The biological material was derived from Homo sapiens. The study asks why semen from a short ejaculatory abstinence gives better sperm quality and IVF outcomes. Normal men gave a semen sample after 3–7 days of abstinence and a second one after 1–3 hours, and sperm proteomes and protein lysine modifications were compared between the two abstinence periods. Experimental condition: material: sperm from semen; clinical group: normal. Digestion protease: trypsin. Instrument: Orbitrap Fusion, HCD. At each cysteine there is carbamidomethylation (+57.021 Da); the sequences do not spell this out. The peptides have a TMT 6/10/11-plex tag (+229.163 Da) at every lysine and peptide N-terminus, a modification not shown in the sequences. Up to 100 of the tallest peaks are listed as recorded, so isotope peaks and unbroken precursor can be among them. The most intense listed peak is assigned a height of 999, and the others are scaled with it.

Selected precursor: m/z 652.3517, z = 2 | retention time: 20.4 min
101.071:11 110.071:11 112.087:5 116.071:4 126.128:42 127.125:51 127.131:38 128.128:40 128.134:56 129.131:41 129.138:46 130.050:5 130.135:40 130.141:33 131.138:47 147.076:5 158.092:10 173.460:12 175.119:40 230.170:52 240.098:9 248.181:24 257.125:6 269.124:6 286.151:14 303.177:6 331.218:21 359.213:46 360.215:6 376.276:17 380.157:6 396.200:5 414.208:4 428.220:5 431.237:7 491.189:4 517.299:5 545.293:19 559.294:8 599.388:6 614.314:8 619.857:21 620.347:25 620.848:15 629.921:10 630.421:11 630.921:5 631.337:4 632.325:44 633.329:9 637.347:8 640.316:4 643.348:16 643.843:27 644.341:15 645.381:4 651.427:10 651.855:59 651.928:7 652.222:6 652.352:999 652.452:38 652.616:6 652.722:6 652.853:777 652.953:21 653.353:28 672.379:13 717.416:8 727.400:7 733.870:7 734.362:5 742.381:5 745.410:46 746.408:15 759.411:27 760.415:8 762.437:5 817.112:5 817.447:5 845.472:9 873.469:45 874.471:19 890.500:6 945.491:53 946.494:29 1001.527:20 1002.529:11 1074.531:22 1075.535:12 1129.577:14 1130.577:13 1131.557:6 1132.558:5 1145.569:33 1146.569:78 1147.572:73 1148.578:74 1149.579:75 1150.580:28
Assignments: 175.119 = y1 +R, 303.177 = y2 +Q, 431.237 = y3 +Q, 559.294 = y4 +Q, 672.379 = y5 +L, 759.411 = y6 +S, 945.491 = y7 +W, 359.213 = b1 +E, 545.293 = b2 +W, 632.325 = b3 +S, 745.410 = b4 +L, 873.469 = b5 +Q, 1001.527 = b6 +Q, 1129.577 = b7 +Q, 158.092 = y1-NH3, 286.151 = y2-NH3, 414.208 = y3-NH3, 742.381 = y6-NH3, 614.314 = b3-H2O, 727.400 = b4-H2O, 331.218 = a1, 517.299 = a2, 717.416 = a4, 845.472 = a5, 643.348 = p-H2O^2+, 643.843 = p-NH3^2+, 652.352 = p^2+, 257.125 = int. QQ, 101.071 = imm Q, 112.087 = imm R-NH3, 230.170 = whole tag, 126.128 = reporter ion, 127.125 = reporter ion, 127.131 = reporter ion, 128.128 = reporter ion, 128.134 = reporter ion, 129.131 = reporter ion, 129.138 = reporter ion, 130.135 = reporter ion, 130.141 = reporter ion, 131.138 = reporter ion, 360.215 = b1 isotope, 633.329 = b3 isotope, 644.341 = p-NH3^2+ isotope, 746.408 = b4 isotope, 760.415 = y6 isotope, 874.471 = b5 isotope, 946.494 = y7 isotope, 1002.529 = b6 isotope, 1130.577 = b7 isotope
Suggested sequence: EWSLQQQR - 0.99
Mods: only the fixed ones | Elemental formula: C54[13C]4H91N16[15N]O17 | Calculated mass: 1302.6883 Da | Precursor mass error: +0.4 ppm | Intensity explained: 57% | Cleavages seen: 7 of 7 | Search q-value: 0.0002 | Species: Homo sapiens